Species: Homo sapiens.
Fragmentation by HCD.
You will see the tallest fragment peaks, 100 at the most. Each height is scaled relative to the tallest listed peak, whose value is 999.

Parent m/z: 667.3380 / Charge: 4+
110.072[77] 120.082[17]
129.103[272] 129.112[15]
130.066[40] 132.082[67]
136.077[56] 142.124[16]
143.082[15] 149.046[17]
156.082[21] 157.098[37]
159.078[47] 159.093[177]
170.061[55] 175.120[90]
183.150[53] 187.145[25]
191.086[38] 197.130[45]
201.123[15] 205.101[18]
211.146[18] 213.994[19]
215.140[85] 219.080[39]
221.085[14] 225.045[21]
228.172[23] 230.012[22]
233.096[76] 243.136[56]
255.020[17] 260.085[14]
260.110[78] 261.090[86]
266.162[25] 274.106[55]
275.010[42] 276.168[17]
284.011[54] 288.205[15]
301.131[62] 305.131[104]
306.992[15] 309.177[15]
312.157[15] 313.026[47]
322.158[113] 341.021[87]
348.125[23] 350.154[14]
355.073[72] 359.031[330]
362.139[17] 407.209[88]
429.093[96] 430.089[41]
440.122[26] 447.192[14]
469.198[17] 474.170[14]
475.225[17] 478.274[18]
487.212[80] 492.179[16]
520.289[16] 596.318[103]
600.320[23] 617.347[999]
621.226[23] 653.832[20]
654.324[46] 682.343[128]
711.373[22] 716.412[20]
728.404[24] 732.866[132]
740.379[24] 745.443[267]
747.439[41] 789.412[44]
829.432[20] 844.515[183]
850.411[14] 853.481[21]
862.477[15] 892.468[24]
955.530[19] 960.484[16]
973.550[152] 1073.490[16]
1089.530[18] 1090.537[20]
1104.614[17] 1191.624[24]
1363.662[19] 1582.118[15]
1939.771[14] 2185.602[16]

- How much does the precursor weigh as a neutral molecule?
  Multiplying (m/z − 1.00728) by 4 gives a neutral mass of 2665.323 Da.

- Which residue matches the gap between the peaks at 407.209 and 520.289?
  Gap: 113.080 | Match: leucine or isoleucine (L/I) | Residue mass: 113.084

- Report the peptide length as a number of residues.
  The peptide is 23 residues long.

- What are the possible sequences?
  IEN[+0.9840]EKLTMELTGDSMEVKPIMTR (almost certain)

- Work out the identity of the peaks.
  {"159.078": "internal TG", "175.120": "y1", "183.150": "internal PI-CO", "191.086": "internal SM-CO", "205.101": "internal TM-CO", "211.146": "internal PI", "215.140": "a2", "219.080": "internal SM", "228.172": "internal VK", "233.096": "internal TM", "243.136": "b2", "261.090": "internal ME", "274.106": "internal TGD", "276.168": "y2", "309.177": "y5++", "348.125": "internal SME", "362.139": "internal TME", "407.209": "y3", "447.192": "internal SMEV", "469.198": "b4-H2O", "475.225": "internal LTME", "478.274": "y8-H2O++", "487.212": "b4", "520.289": "y4", "596.318": "y10++", "600.320": "y5-NH3", "617.347": "y5", "653.832": "y11++", "682.343": "y12++", "732.866": "y13++", "745.443": "y6", "789.412": "y14++", "829.432": "b7", "844.515": "y7", "955.530": "y8-H2O", "960.484": "b8", "973.550": "y8", "1089.530": "b9", "1090.537": "b9 isotope", "1104.614": "y9", "1191.624": "y10", "1363.662": "y12"}

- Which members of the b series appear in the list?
  b2, b4, b7, b8 and b9.

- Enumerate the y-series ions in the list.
  y1, y2, y3, y4, y5, y6, y7, y8, y9, y10, y11, y12, y13 and y14.

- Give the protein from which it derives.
  Sin3 histone deacetylase corepressor complex component SDS3 (SUDS3, Q9H7L9), residues 161 to 183.